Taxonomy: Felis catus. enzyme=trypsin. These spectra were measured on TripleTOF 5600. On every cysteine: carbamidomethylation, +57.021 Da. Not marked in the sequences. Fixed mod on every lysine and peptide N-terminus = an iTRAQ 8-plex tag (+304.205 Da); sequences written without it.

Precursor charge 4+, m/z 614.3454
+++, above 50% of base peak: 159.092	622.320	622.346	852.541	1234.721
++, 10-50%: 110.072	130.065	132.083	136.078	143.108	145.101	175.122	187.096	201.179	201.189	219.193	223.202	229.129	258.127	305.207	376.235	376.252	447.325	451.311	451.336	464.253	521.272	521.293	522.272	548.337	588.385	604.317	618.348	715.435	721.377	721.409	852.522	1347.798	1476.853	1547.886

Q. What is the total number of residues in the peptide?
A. It contains 17 residues.

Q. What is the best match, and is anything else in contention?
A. KDPVADLEAWVTGFAAR (99%)

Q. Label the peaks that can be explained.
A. imm(W) (159.092), b(2) (852.541), y(6) (622.320), b(6) (1234.721), b(9) (1547.886), y(7) (721.409), y(5) (521.293), y(1) (175.122), b(8) (1476.853), b(7) (1347.798), y(6)-H2O (604.317), y(2)-NH3 (229.129), y(4) (464.253)